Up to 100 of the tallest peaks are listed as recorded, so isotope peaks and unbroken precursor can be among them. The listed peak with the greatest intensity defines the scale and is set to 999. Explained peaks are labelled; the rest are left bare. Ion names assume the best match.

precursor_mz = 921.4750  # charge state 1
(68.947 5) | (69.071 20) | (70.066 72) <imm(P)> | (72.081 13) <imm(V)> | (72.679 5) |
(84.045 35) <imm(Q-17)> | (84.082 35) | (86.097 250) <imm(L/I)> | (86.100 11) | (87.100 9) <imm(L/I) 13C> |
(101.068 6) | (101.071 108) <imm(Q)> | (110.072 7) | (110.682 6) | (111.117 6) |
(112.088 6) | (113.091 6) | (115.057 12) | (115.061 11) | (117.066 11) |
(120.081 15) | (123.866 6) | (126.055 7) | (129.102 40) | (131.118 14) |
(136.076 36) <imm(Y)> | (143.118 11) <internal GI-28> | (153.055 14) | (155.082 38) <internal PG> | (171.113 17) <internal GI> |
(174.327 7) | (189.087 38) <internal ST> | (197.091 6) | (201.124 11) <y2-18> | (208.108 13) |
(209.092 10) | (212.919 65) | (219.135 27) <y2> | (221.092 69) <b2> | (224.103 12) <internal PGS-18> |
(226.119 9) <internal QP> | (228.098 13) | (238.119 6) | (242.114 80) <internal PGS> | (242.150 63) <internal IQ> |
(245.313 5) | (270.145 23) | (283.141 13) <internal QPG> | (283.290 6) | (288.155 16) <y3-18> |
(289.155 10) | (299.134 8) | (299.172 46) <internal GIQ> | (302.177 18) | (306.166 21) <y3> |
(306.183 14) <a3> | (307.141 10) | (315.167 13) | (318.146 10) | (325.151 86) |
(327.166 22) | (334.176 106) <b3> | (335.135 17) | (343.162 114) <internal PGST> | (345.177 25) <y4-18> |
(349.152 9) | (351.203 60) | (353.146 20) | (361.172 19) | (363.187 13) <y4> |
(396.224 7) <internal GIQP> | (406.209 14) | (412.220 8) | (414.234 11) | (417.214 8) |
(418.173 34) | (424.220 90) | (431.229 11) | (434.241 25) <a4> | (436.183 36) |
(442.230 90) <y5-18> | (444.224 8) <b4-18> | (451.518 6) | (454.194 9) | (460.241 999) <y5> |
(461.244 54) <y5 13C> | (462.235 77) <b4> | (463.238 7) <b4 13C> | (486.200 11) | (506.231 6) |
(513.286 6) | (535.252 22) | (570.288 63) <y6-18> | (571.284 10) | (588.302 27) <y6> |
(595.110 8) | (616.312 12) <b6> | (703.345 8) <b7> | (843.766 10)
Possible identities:
- YGIQPGSTV - 0.99
Mods: none; Theoretical neutral mass: 920.4603 Da; Explained intensity: 73%; Bond coverage: 6 of 8; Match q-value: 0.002; Protein's organism: Homo sapiens; Measured neutral mass: 920.468 Da; Stretches of unproven order: Y1-G2, T8-V9

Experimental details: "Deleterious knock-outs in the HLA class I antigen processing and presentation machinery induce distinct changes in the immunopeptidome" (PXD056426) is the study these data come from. Sample from Homo sapiens. Experimental condition: strain: HAP1; material: cultured cells; extract: HLA class I immunopeptides (W6/32 immunoprecipitation). Proteolytic digestion was not part of the sample preparation. The instrument was Q Exactive HF, and the fragmentation method was HCD.